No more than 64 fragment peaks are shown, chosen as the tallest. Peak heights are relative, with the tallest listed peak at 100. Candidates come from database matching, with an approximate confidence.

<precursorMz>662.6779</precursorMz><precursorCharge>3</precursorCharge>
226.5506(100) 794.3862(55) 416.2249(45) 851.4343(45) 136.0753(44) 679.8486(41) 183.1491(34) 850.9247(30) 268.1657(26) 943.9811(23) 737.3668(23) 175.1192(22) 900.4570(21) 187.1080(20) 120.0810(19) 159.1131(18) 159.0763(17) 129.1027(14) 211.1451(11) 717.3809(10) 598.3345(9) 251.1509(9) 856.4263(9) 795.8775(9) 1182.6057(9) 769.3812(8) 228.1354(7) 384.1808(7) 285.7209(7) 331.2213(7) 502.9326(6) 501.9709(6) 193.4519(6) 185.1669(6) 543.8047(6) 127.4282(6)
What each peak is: 175.1192 [y1 +R], 331.2213 [y2 +R], 679.8486 [y11^2], 737.3668 [y12^2 +D], 794.3862 [y13^2 +N], 850.9247 [y14^2 +L], 900.4570 [y15^2 +V], 943.9811 [y16^2 +S], 187.1080 [b2 +VS], 268.1657 [b3-H2O], 159.1131 [a2]
Top hit: VSVLNDC[Carbamidomethyl]LNNIVNAERR - firm
Formula: C81H140N28O28S
Error: +0.3 ppm
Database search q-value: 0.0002

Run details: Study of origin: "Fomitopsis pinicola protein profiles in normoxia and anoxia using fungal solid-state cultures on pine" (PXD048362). Species of origin: Fomitopsis pinicola. Enzymatic digestion was performed using trypsin. The instrument used was Orbitrap Exploris 480.